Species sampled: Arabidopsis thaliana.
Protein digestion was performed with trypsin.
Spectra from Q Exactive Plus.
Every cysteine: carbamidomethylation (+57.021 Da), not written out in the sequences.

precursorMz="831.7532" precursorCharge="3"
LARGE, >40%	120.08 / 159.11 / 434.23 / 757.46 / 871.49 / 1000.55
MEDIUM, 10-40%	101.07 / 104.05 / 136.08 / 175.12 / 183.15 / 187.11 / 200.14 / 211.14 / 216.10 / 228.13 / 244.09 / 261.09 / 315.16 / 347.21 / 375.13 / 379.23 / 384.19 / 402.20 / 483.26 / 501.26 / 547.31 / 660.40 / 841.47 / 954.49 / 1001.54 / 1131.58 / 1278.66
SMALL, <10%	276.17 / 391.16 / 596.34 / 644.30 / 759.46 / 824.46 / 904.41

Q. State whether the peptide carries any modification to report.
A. Negative.

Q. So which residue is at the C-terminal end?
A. R (arginine).

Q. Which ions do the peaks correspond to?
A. 175.12 is y1 +R; 276.17 is y2 +T; 347.21 is y3 +A; 434.23 is y4 +S; 547.31 is y5 +L; 660.40 is y6 +L; 757.46 is y7 +P; 379.23 is y7++; 871.49 is y8 +N; 1000.55 is y9 +E; 1131.58 is y10 +M; 1278.66 is y11 +F; 187.11 is b2 +SV; 402.20 is b4 +SQ; 501.26 is b5 +V; 841.47 is b8 +LNL; 384.19 is b4-H2O; 483.26 is b5-H2O; 596.34 is b6-H2O; 824.46 is b8-NH3; 954.49 is b9-H2O; 159.11 is a2; 183.15 is internal-PL-CO; 200.14 is internal-QV-CO; 211.14 is internal-PL; 216.10 is internal-SQ; 228.13 is internal-QV; 244.09 is internal-DQ; 261.09 is internal-ME; 375.13 is internal-MDQ; 391.16 is internal-DQF; 101.07 is immonium Q; 104.05 is immonium M; 120.08 is immonium F

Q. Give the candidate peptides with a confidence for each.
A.
  SVSQVLNLMDQFMENPLLSATR, probability 0.99

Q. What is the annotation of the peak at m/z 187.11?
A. At m/z 187.11: b2, corresponding to the first 2 residues (SV), charge 1+.

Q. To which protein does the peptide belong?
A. 23.6 kDa heat shock protein, mitochondrial (HSP23.6, Q96331), residues 77 to 98.

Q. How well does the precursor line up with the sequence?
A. The calculated m/z is 831.7541, so the error is -1.0 ppm.